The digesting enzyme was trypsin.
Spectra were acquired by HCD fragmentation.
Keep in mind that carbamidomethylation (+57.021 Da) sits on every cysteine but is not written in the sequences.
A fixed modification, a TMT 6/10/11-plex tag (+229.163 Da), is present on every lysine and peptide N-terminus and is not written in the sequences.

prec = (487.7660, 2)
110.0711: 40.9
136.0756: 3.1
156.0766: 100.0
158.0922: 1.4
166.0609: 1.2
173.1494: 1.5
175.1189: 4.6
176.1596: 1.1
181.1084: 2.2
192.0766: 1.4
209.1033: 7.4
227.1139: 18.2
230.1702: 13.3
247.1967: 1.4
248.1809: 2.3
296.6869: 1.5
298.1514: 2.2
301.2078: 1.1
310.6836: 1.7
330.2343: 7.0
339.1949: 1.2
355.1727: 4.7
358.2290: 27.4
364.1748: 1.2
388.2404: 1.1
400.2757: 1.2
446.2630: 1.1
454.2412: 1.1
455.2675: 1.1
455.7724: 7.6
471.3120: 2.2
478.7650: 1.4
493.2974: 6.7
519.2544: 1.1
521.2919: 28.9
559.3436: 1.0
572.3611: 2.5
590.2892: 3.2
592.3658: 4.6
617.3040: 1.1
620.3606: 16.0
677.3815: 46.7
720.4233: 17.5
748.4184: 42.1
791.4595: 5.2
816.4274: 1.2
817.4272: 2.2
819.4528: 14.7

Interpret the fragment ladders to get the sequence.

With a charge of 2+, the precursor at m/z 487.7660 amounts to 973.517 Da as a neutral molecule.

With water plus a proton (19.018) as the starting point, the y ladder from the C-terminus reads:
y1 156.0766: +137.0588 = H
y2 227.1139: +71.0373 = A
y3 298.1514: +71.0375 = A
y4 355.1727: +57.0213 = G
y5 454.2412: +99.0685 = V
y6 617.3040: +163.0628 = Y
Final y -> MH+: 357.22 = Q with the terminal +229.16

The b series goes from the N-terminus, and its starting value is a proton (1.007):
b1 358.2290: +357.2217 = Q with the terminal +229.16
b2 521.2919: +163.0629 = Y
b3 620.3606: +99.0687 = V
b4 677.3815: +57.0209 = G
b5 748.4184: +71.0369 = A
b6 819.4528: +71.0344 = A
(MH+ - H2O) less the final b ion: 137.06 = H

The assignment is QYVGAAH, and calculation gives its mass as 973.518 Da.

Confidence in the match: 99%
Fragment ions: 156.0766 = y1; 677.3815 = b4; 748.4184 = b5; 110.0711 = Imm-H; 521.2919 = b2; 358.2290 = b1; 227.1139 = y2; 720.4233 = a5; 620.3606 = b3; 819.4528 = b6; 230.1702 = tag ion; 209.1033 = y2-H2O; 330.2343 = a1; 493.2974 = a2; 791.4595 = a6; 355.1727 = y4; 592.3658 = a3; 136.0756 = Imm-Y; 298.1514 = y3; 478.7650 = precursor-H2O²⁺; 454.2412 = y5; 617.3040 = y6